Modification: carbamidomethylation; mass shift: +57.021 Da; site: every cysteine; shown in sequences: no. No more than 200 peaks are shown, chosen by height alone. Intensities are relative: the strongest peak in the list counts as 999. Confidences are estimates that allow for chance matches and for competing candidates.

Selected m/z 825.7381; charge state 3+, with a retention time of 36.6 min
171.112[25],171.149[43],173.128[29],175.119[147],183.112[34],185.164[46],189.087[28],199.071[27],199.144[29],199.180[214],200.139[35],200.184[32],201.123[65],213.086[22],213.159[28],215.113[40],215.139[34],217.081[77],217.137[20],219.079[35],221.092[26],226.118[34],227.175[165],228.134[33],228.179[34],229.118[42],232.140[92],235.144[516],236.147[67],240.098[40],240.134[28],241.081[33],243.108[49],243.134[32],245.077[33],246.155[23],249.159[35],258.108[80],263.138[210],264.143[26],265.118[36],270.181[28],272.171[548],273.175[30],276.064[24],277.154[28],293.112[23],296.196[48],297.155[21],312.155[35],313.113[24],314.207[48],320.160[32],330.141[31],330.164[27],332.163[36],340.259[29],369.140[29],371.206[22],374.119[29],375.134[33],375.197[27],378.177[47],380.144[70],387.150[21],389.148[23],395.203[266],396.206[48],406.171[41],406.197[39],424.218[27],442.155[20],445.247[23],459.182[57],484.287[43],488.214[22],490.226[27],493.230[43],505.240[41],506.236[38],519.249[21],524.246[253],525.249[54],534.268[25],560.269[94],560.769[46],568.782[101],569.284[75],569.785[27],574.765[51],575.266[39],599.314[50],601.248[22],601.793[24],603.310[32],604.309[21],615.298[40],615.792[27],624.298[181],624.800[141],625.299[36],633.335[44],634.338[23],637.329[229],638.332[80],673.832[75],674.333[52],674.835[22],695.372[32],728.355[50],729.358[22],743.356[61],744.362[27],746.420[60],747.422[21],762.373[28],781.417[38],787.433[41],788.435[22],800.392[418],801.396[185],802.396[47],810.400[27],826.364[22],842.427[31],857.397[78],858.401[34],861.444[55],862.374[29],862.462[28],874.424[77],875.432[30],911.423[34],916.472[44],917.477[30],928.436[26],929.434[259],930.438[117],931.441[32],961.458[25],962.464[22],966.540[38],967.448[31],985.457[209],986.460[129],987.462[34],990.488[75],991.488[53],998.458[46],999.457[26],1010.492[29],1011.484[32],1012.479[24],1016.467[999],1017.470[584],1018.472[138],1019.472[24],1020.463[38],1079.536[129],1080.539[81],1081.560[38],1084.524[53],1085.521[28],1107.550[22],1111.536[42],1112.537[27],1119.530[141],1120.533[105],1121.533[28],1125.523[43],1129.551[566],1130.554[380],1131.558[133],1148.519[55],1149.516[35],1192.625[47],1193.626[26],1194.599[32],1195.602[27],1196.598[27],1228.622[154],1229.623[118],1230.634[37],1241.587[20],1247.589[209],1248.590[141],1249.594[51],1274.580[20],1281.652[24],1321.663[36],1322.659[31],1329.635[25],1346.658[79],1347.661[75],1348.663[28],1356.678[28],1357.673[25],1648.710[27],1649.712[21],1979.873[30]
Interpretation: VYGGQKLDEEQVISEYLEYGR [high]
Precursor mass error: -1.6 ppm; Share of listed intensity explained: 68%; Cleavages seen: 18 of 20; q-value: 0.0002; Protein match: Adenylosuccinate synthetase (purA, A3DK09); Location: 174-194; Species: Acetivibrio thermocellus; Neutral mass: 2474.192 Da; Residues the ladder does not order: V1-Y2, G4-Q5
Peak annotations: 175.119 = y1, 232.140 = y2, 395.203 = y3, 524.246 = y4, 637.329 = y5, 800.392 = y6, 929.434 = y7, 1016.467 = y8, 1129.551 = y9, 1228.622 = y10, 1356.678 = y11, 263.138 = b2, 320.160 = b3, 505.240 = b5, 633.335 = b6, 746.420 = b7, 861.444 = b8, 990.488 = b9, 1119.530 = b10, 560.269 = b10²⁺, 1247.589 = b11, 624.298 = b11²⁺, 1346.658 = b12, 673.832 = b12²⁺, 215.113 = y2-NH3, 378.177 = y3-NH3, 506.236 = y4-H2O, 911.423 = y7-H2O, 998.458 = y8-H2O, 1111.536 = y9-H2O, 488.214 = b5-NH3, 615.298 = b11-H2O²⁺, 1329.635 = b12-NH3, 235.144 = a2, 173.128 = internal-IS-CO, 183.112 = internal-IS-H2O, 185.164 = internal-VI-CO, 189.087 = internal-SE-CO, 199.071 = internal-SE-H2O, 200.139 = internal-QV-CO, 201.123 = internal-IS, 213.159 = internal-VI, 215.139 = internal-LE-CO, 217.081 = internal-SE, 221.092 = internal-YG, 228.134 = internal-QV, 229.118 = internal-LD, 240.098 = internal-EQ-H2O, 243.108 = internal-GGQ, 243.134 = internal-LE, 245.077 = internal-DE, 249.159 = internal-YL-CO, 258.108 = internal-EQ, 265.118 = internal-EY-CO, 277.154 = internal-YL, 293.112 = internal-EY, 312.155 = internal-ISE-H2O, 330.164 = internal-ISE, 369.140 = internal-EEQ-H2O, 371.206 = internal-GGQK, 374.119 = internal-DEE, 380.144 = internal-SEY, 387.150 = internal-EEQ, 406.171 = internal-YGGQ, 406.197 = internal-EYL, 493.230 = internal-ISEY, 236.147 = a2+i, 264.143 = b2+i, 396.206 = y3+i, 525.249 = y4+i, 560.769 = b10²⁺+i, 624.800 = b11²⁺+i, 625.299 = b11²⁺+2i, 634.338 = b6+i, 638.332 = y5+i, 674.333 = b12²⁺+i, 674.835 = b12²⁺+2i, 747.422 = b7+i, 801.396 = y6+i, 802.396 = y6+2i, 930.438 = y7+i, 931.441 = y7+2i, 991.488 = b9+i, 999.457 = y8-H2O+i, 1017.470 = y8+i, 1018.472 = y8+2i, 1019.472 = y8+3i, 1112.537 = y9-H2O+i, 1120.533 = b10+i, 1121.533 = b10+2i, 1130.554 = y9+i, 1131.558 = y9+2i, 1229.623 = y10+i, 1230.634 = y10+2i, 1248.590 = b11+i, 1249.594 = b11+2i, 1347.661 = b12+i, 1348.663 = b12+2i, 1357.673 = y11+i

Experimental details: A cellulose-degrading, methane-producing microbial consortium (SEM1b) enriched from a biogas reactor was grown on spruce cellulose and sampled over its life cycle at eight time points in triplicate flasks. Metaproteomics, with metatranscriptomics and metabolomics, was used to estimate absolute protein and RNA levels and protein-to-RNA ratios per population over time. The protease here was trypsin. MS/MS on Q Exactive, fragmentation by HCD.